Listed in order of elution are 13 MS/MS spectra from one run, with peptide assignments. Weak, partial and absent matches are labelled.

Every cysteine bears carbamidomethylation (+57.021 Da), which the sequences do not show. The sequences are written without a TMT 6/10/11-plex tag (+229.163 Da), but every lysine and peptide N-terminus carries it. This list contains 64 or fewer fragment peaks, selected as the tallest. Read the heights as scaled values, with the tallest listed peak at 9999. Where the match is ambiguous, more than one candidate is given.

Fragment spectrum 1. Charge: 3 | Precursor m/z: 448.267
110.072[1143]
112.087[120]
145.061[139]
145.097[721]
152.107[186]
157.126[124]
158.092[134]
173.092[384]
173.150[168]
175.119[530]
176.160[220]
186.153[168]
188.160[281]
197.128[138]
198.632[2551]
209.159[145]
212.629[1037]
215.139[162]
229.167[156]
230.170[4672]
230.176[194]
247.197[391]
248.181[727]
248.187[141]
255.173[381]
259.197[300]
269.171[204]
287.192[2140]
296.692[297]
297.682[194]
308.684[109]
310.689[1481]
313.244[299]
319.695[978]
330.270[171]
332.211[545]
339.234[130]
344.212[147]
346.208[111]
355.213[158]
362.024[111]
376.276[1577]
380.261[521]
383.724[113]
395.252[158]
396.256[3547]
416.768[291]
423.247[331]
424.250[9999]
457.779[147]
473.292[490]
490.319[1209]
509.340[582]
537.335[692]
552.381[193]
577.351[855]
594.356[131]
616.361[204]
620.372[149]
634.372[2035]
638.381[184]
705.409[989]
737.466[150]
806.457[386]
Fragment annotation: 376.276 y1+; 490.319 y2+; 577.351 y3+; 634.372 y4+; 705.409 y5+; 806.457 y6+; 287.192 b1+; 424.250 b2+; 212.629 b2++; 537.335 b3+; 269.171 b3++; 638.381 b4+; 319.695 b4++; 355.213 b5++; 383.724 b6++; 473.292 y2-NH3+; 616.361 y4-H2O+; 308.684 y4-H2O++; 620.372 b4-H2O+; 310.689 b4-H2O++; 346.208 b5-H2O++; 259.197 a1+; 396.256 a2+; 509.340 a3+; 145.061 int. GS; 145.097 int. TA-CO; 173.092 int. TA; 197.128 int. IT-H2O; 215.139 int. IT; 110.072 imm(H); 230.170 whole tag
Top candidate: GHITAGSNK
Confidence: high
Protein match: Prostaglandin reductase 2 (PTGR2, Q8N8N7)

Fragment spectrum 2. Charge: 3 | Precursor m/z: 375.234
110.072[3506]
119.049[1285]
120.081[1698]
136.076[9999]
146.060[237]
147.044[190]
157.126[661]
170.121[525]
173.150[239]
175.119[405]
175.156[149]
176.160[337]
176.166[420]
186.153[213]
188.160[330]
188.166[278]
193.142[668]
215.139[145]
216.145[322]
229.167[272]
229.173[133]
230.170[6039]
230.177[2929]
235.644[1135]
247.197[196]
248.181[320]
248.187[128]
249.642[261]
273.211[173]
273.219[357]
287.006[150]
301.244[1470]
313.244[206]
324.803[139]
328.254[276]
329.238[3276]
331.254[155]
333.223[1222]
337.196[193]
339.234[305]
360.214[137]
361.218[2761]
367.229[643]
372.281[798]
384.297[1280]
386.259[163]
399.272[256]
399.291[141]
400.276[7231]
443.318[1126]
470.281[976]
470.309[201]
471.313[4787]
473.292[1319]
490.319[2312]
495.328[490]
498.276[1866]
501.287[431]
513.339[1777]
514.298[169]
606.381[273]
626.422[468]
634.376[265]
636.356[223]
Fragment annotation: 490.319 y3+; 329.238 b1+; 400.276 b2+; 471.313 b3+; 634.376 b4+; 473.292 y3-NH3+; 636.356 y4-NH3+; 301.244 a1+; 372.281 a2+; 443.318 a3+; 606.381 a4+; 136.076 imm(Y); 230.170 whole tag
Top candidate: VAAYGGK
Confidence: medium

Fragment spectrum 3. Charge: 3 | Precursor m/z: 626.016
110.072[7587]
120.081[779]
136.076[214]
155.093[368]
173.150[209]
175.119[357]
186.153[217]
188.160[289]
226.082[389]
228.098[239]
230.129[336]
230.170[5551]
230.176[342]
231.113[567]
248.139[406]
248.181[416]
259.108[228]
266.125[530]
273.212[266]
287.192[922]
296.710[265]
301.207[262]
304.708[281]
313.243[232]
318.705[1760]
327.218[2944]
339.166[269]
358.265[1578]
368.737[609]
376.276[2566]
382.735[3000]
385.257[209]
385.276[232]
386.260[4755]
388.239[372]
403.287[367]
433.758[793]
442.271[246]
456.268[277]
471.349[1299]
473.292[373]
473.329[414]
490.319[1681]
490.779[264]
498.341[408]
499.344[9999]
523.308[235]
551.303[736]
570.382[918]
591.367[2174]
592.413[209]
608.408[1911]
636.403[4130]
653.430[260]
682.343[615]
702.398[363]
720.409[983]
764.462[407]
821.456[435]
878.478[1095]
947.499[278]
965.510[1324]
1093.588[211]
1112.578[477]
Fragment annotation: 376.276 y1+; 490.319 y2+; 591.367 y3+; 720.409 y4+; 821.456 y5+; 878.478 y6+; 965.510 y7+; 1112.578 y8+; 287.192 b1+; 386.260 b2+; 499.344 b3+; 636.403 b4+; 318.705 b4++; 764.462 b5+; 382.735 b5++; 456.268 b6++; 473.292 y2-NH3+; 702.398 y4-H2O+; 947.499 y7-H2O+; 490.779 b7-H2O++; 358.265 a2+; 471.349 a3+; 608.408 a4+; 266.125 int. HQ; 110.072 imm(H); 120.081 imm(F); 230.170 whole tag
Top candidate: GVLHQFSGTETNK
Confidence: high
Protein match: Adenylate kinase 4, mitochondrial (AK4, P27144)

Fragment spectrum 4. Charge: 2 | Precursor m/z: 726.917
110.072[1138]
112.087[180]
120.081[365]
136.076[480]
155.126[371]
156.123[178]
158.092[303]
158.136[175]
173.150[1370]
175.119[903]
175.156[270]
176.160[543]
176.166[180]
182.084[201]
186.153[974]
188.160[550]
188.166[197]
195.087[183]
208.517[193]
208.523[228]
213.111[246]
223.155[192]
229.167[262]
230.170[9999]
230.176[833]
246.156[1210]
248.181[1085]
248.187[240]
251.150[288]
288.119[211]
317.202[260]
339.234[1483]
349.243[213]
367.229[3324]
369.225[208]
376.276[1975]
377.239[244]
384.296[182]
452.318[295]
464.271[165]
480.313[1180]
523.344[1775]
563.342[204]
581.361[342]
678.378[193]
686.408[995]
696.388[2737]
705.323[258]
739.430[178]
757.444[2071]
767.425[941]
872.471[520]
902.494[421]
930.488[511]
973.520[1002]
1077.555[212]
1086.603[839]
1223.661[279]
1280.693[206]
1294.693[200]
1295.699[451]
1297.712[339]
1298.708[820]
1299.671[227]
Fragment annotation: 376.276 y1+; 523.344 y2+; 686.408 y3+; 757.444 y4+; 872.471 y5+; 973.520 y6+; 1086.603 y7+; 367.229 b1+; 480.313 b2+; 581.361 b3+; 696.388 b4+; 767.425 b5+; 930.488 b6+; 1077.555 b7+; 739.430 y4-H2O+; 678.378 b4-H2O+; 339.234 a1+; 452.318 a2+; 902.494 a6+; 288.119 int. TDA; 110.072 imm(H); 120.081 imm(F); 136.076 imm(Y); 230.170 whole tag
Top candidate: HLTDAYFK
Confidence: high
Protein match: Large ribosomal subunit protein eL6 (RPL6, Q02878)

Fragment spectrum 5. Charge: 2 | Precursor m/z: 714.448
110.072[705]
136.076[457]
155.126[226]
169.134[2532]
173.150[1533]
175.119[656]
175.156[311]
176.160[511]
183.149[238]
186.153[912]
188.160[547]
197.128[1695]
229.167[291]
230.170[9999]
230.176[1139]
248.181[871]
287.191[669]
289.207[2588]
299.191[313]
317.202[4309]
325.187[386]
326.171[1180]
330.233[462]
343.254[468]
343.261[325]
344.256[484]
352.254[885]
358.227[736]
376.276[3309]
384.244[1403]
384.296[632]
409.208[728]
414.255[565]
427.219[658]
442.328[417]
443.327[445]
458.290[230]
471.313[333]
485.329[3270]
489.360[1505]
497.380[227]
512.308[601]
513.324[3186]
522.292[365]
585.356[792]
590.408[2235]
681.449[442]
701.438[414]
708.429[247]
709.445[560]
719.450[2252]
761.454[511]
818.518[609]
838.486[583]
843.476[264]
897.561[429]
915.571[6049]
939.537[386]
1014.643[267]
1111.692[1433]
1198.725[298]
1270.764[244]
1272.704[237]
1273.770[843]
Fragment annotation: 376.276 y1+; 489.360 y2+; 590.408 y3+; 719.450 y4+; 818.518 y5+; 915.571 y6+; 458.290 y6++; 1014.643 y7+; 1111.692 y8+; 317.202 b1+; 414.255 b2+; 513.324 b3+; 709.445 b5+; 838.486 b6+; 939.537 b7+; 701.438 y4-H2O+; 897.561 y6-H2O+; 289.207 a1+; 485.329 a3+; 681.449 a5+; 169.134 int. PV-CO; 197.128 int. PV; 326.171 int. PVE; 427.219 int. PVET; 522.292 int. PVPVE; 230.170 whole tag
Top candidate: SPVPVETLK
Confidence: high
Protein match: Leucine-rich repeat flightless-interacting protein 1 (LRRFIP1, Q32MZ4)

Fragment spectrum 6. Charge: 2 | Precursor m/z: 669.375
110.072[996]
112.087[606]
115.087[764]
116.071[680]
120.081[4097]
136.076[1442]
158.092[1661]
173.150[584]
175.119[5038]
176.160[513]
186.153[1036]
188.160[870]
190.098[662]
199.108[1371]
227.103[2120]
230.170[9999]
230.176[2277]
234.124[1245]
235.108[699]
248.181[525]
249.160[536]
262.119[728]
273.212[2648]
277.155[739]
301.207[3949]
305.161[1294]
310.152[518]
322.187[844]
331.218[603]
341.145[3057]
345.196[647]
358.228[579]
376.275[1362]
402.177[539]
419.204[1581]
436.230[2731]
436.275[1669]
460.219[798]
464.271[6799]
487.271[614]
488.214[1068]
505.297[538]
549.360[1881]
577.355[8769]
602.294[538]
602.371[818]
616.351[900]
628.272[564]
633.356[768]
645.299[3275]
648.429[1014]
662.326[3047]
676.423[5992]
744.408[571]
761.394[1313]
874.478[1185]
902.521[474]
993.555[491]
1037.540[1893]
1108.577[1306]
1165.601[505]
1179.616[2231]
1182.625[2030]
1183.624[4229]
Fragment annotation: 175.119 y1+; 322.187 y2+; 436.230 y3+; 662.326 y5+; 761.394 y6+; 874.478 y7+; 1037.540 y8+; 301.207 b1+; 464.271 b2+; 577.355 b3+; 676.423 b4+; 902.521 b6+; 158.092 y1-NH3+; 305.161 y2-NH3+; 419.204 y3-NH3+; 645.299 y5-NH3+; 273.212 a1+; 436.275 a2+; 549.360 a3+; 648.429 a4+; 199.108 int. PE-CO; 227.103 int. PE; 234.124 int. NF-CO; 249.160 int. YL-CO; 262.119 int. NF; 277.155 int. YL; 341.145 int. PEN; 488.214 int. PENF; 112.087 imm(R-NH3); 120.081 imm(F); 136.076 imm(Y); 230.170 whole tag
Top candidate: AYLVPENFR
Confidence: high
Protein match: E3 ubiquitin-protein ligase ZNF598 (ZNF598, Q86UK7)

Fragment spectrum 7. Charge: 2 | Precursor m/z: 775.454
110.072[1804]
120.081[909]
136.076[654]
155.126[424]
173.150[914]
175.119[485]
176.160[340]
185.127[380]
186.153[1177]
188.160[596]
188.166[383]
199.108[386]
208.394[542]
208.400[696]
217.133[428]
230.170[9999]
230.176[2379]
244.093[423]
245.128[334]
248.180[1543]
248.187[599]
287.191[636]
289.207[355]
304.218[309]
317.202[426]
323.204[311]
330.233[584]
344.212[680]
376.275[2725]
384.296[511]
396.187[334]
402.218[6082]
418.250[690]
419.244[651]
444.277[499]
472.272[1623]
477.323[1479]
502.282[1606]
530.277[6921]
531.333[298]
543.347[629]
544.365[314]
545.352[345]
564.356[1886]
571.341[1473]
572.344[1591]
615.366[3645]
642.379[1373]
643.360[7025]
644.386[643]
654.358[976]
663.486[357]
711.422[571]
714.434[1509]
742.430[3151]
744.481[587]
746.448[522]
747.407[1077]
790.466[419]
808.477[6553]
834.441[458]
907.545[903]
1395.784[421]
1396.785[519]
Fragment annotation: 376.275 y1+; 477.323 y2+; 564.356 y3+; 711.422 y4+; 808.477 y5+; 907.545 y6+; 287.191 b1+; 402.218 b2+; 530.277 b3+; 643.360 b4+; 742.430 b5+; 790.466 y5-H2O+; 502.282 a3+; 615.366 a4+; 714.434 a5+; 217.133 int. PF-CO; 244.093 int. DQ; 245.128 int. PF; 120.081 imm(F); 230.170 whole tag
Top candidate: GDQLVPFSTK
Confidence: high
Protein match: Transmembrane protein 43 (TMEM43, Q9BTV4)

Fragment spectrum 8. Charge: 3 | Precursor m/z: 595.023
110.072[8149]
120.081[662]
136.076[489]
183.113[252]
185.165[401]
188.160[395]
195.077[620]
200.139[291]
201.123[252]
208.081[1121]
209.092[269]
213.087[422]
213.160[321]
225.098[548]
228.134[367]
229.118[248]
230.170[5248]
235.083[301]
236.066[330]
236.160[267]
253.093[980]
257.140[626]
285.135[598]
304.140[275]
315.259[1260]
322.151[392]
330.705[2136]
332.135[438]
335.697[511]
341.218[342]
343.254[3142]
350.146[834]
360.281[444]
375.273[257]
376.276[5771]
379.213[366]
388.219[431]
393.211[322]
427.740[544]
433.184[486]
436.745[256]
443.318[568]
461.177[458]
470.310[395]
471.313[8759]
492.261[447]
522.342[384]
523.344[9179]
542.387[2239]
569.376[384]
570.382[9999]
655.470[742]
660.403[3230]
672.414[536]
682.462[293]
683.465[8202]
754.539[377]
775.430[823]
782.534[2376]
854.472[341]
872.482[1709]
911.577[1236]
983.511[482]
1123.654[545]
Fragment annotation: 376.276 y1+; 523.344 y2+; 660.403 y3+; 330.705 y3++; 775.430 y4+; 388.219 y4++; 872.482 y5+; 436.745 y5++; 343.254 b1+; 471.313 b2+; 570.382 b3+; 683.465 b4+; 782.534 b5+; 911.577 b6+; 1123.654 b8+; 379.213 y4-H2O++; 854.472 y5-H2O+; 427.740 y5-H2O++; 983.511 y6-H2O+; 492.261 y6-H2O++; 315.259 a1+; 443.318 a2+; 542.387 a3+; 655.470 a4+; 754.539 a5+; 185.165 int. VL-CO; 200.139 int. QV-CO; 201.123 int. VE-CO; 213.087 int. PD; 213.160 int. VL; 225.098 int. DH-CO; 228.134 int. QV; 229.118 int. VE; 253.093 int. DH; 257.140 int. HF-CO; 285.135 int. HF; 341.218 int. QVL; 350.146 int. PDH; 110.072 imm(H); 120.081 imm(F); 230.170 whole tag
Top candidate: IQVLVEPDHFK
Confidence: high
Protein match: Galectin-3 (LGALS3, P17931)

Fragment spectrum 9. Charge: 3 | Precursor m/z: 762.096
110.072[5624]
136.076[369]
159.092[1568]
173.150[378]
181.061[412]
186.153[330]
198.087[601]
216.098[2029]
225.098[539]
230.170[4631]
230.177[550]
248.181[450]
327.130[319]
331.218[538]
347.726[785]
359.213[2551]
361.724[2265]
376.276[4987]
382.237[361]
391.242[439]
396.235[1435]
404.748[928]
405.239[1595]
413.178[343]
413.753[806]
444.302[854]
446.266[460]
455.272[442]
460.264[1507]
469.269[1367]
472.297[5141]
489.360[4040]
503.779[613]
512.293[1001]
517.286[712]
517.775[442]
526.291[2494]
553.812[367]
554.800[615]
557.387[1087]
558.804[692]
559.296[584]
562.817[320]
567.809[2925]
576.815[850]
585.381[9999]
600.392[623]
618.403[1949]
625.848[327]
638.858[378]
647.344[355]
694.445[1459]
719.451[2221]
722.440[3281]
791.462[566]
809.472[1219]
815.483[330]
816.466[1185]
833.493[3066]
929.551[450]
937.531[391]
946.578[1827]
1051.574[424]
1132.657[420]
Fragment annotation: 376.276 y1+; 489.360 y2+; 618.403 y3+; 719.451 y4+; 833.493 y5+; 946.578 y6+; 1132.657 y7+; 359.213 b1+; 472.297 b2+; 585.381 b3+; 722.440 b4+; 361.724 b4++; 809.472 b5+; 405.239 b5++; 937.531 b6+; 469.269 b6++; 1051.574 b7+; 526.291 b7++; 576.815 b8++; 600.392 y3-H2O+; 815.483 y5-H2O+; 816.466 y5-NH3+; 929.551 y6-NH3+; 791.462 b5-H2O+; 396.235 b5-H2O++; 460.264 b6-H2O++; 517.286 b7-H2O++; 517.775 b7-NH3++; 567.809 b8-H2O++; 331.218 a1+; 444.302 a2+; 557.387 a3+; 694.445 a4+; 198.087 int. SQ-H2O; 216.098 int. SQ; 225.098 int. HS; 110.072 imm(H); 159.092 imm(W); 230.170 whole tag
Top candidate: ELLHSQNTWLNTELK
Confidence: high
Protein match: Nucleoprotein TPR (TPR, P12270)

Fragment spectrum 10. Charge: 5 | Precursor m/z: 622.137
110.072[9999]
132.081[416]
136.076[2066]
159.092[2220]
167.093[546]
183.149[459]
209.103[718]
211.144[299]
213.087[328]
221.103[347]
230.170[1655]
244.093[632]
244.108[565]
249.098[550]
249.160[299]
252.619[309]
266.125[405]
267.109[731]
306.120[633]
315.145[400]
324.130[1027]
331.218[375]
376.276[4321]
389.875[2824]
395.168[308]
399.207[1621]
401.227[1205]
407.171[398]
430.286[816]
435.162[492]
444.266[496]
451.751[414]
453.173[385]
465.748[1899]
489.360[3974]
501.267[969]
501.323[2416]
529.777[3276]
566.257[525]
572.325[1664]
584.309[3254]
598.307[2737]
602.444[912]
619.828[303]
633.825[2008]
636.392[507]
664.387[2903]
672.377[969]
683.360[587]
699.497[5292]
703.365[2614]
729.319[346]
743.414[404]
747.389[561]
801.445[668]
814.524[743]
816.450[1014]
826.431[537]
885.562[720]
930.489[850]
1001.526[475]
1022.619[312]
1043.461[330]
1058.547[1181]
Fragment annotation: 376.276 y1+; 489.360 y2+; 602.444 y3+; 699.497 y4+; 814.524 y5+; 885.562 y6+; 1022.619 y7+; 331.218 b1+; 430.286 b2+; 501.323 b3+; 664.387 b4+; 801.445 b5+; 401.227 b5++; 930.489 b6+; 465.748 b6++; 1001.526 b7+; 501.267 b7++; 1058.547 b8+; 529.777 b8++; 598.307 b9++; 399.207 b9+++; 633.825 b10++; 683.360 b11++; 747.389 b13++; 636.392 a4+; 183.149 int. PL-CO; 209.103 int. HA; 211.144 int. PL; 213.087 int. DP; 244.108 int. GW; 249.098 int. HE-H2O; 266.125 int. AGH; 267.109 int. HE; 315.145 int. AGW; 324.130 int. HAD; 395.168 int. HEAG; 407.171 int. GWY; 453.173 int. EHAD; 110.072 imm(H); 136.076 imm(Y); 159.092 imm(W); 230.170 whole tag
Top candidate: TVAYHEAGHAVAGWYLEHADPLLK
Confidence: high
Protein match: Mitochondrial inner membrane m-AAA protease component AFG3L2 (AFG3L2, Q9Y4W6)

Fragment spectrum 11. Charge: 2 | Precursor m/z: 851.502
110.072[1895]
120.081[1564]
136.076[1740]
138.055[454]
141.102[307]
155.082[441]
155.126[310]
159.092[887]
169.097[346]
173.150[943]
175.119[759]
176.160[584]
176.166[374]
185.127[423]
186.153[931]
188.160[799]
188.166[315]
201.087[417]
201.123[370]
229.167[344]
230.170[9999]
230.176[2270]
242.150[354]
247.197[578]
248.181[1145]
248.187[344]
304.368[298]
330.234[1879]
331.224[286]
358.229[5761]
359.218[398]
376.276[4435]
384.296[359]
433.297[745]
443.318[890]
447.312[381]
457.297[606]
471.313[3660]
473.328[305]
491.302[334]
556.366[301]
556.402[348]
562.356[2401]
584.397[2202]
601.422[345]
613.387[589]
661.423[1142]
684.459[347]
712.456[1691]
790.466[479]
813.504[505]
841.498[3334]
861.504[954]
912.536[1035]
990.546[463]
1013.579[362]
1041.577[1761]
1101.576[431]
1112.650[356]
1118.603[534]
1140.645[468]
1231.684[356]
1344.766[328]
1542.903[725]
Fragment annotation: 376.276 y1+; 562.356 y2+; 661.423 y3+; 790.466 y4+; 861.504 y5+; 990.546 y6+; 1118.603 y7+; 1231.684 y8+; 1344.766 y9+; 358.229 b1+; 471.313 b2+; 584.397 b3+; 712.456 b4+; 841.498 b5+; 912.536 b6+; 1041.577 b7+; 1140.645 b8+; 1101.576 y7-NH3+; 330.234 a1+; 443.318 a2+; 556.402 a3+; 684.459 a4+; 813.504 a5+; 1013.579 a7+; 1112.650 a8+; 201.087 int. EA; 242.150 int. LQ; 159.092 imm(W); 230.170 whole tag
Top candidate: QLLQEAEVWK
Confidence: high

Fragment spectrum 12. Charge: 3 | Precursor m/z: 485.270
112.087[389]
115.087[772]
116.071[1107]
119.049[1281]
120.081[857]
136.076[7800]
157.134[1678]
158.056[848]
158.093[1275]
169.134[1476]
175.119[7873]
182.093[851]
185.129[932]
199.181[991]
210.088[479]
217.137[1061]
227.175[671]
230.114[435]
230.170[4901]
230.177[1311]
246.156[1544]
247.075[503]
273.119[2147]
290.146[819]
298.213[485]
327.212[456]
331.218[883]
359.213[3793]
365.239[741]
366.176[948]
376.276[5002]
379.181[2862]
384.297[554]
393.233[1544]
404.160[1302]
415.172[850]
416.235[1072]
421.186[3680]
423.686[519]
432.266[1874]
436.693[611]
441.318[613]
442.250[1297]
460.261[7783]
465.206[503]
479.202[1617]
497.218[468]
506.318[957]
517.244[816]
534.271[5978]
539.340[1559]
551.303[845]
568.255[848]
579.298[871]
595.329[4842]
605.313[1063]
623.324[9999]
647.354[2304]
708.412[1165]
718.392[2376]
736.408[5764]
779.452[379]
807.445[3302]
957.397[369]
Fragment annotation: 175.119 y1+; 290.146 y2+; 421.186 y3+; 534.271 y4+; 647.354 y5+; 718.392 y6+; 359.213 b1+; 460.261 b2+; 623.324 b3+; 736.408 b4+; 807.445 b5+; 158.093 y1-NH3+; 273.119 y2-NH3+; 404.160 y3-NH3+; 517.244 y4-NH3+; 442.250 b2-H2O+; 605.313 b3-H2O+; 331.218 a1+; 432.266 a2+; 595.329 a3+; 708.412 a4+; 779.452 a5+; 157.134 int. LA-CO; 185.129 int. LA; 199.181 int. IL-CO; 227.175 int. IL; 247.075 int. MD; 298.213 int. LAI; 112.087 imm(R-NH3); 136.076 imm(Y); 230.170 whole tag
Top candidate: ETYLAILMDR
Confidence: high
Protein match: Succinate--CoA ligase [GDP-forming] subunit beta, mitochondrial (SUCLG2, Q96I99)

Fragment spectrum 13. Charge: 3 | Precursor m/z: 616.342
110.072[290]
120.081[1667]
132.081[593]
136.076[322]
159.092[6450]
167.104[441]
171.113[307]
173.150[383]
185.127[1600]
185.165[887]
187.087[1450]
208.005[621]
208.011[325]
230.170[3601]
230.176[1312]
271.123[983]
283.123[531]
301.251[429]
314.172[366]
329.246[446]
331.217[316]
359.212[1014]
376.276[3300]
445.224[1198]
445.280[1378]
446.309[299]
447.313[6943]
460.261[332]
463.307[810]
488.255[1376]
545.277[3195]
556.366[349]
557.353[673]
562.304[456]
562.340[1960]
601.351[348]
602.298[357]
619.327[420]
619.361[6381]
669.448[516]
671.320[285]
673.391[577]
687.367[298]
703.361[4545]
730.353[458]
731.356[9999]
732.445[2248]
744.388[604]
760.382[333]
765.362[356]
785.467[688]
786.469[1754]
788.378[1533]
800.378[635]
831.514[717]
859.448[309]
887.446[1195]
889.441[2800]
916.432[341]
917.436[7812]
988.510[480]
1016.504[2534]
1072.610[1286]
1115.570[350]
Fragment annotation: 376.276 y1+; 447.313 y2+; 562.340 y3+; 619.361 y4+; 732.445 y5+; 831.514 y6+; 359.212 b1+; 488.255 b2+; 545.277 b3+; 731.356 b4+; 917.436 b5+; 1016.504 b6+; 1115.570 b7+; 601.351 y4-H2O+; 331.217 a1+; 460.261 a2+; 703.361 a4+; 889.441 a5+; 988.510 a6+; 171.113 int. IG; 159.092 imm(W); 230.170 whole tag
Top candidate: EEGWWVVIGDAK
Confidence: high
Protein match: U5 small nuclear ribonucleoprotein 200 kDa helicase (SNRNP200, O75643)

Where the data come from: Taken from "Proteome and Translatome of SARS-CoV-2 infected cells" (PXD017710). Sampled organism(s): Homo sapiens. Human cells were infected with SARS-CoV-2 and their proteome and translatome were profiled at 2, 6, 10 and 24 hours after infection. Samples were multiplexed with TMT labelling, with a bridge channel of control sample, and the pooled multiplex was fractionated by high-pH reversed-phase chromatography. The peptides come from proteins digested with trypsin. Peptides were fragmented with HCD and the spectra were recorded on Q Exactive HF.